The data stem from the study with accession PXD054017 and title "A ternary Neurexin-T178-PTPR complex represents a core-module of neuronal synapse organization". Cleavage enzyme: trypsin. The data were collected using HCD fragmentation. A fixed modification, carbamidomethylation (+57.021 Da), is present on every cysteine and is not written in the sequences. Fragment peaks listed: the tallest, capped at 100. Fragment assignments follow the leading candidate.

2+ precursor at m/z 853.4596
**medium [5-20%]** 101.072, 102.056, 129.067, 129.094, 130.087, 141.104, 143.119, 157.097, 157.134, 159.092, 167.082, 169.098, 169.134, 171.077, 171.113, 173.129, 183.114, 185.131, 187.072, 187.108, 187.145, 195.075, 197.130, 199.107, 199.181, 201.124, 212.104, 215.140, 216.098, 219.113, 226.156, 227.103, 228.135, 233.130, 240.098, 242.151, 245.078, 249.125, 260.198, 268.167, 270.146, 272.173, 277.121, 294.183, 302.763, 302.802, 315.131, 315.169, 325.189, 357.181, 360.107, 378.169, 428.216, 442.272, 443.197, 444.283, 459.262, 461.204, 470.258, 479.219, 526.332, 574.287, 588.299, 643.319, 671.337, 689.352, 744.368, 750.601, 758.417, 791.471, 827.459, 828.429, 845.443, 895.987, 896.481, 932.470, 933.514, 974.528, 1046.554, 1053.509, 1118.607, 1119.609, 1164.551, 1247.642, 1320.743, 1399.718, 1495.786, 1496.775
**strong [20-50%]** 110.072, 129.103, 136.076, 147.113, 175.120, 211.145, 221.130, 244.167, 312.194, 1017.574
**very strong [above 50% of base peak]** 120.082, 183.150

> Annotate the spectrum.
y1+ at 147.113; y2+ at 244.167; y4+ at 444.283; y7+ at 791.471; y9+ at 1017.574; y10+ at 1118.607; y11+ at 1247.642; y13+ at 1495.786; b2+ at 211.145; b3+ at 312.194; b4+ at 459.262; b5+ at 588.299; b6+ at 689.352; y1-H2O+ at 129.103; y1-NH3+ at 130.087; y2-H2O+ at 226.156; b3-H2O+ at 294.183; b6-H2O+ at 671.337; a2+ at 183.150; TFE internal at 378.169; PESF internal at 461.204; PESFI internal at 574.287; Imm-E at 102.056; Imm-F at 120.082; y10+ iso1 at 1119.609

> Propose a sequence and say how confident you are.
PITFETPESFISLPK
Estimated confidence: 0.99
Alternative assignments: n/a

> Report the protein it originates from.
Neurexin-1 (Nrxn1, Q9CS84, Mus musculus), residues 488 to 502 (shared; other genes: 2).

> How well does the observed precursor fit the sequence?
The theoretical value, m/z 853.4560, yields a relative error of +4.2 ppm.

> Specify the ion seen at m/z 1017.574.
The annotation at m/z 1017.574 is y9+, which stands for the last 9 residues (PESFISLPK), charge 1+.

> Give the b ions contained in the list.
b2, b3, b4, b5 and b6.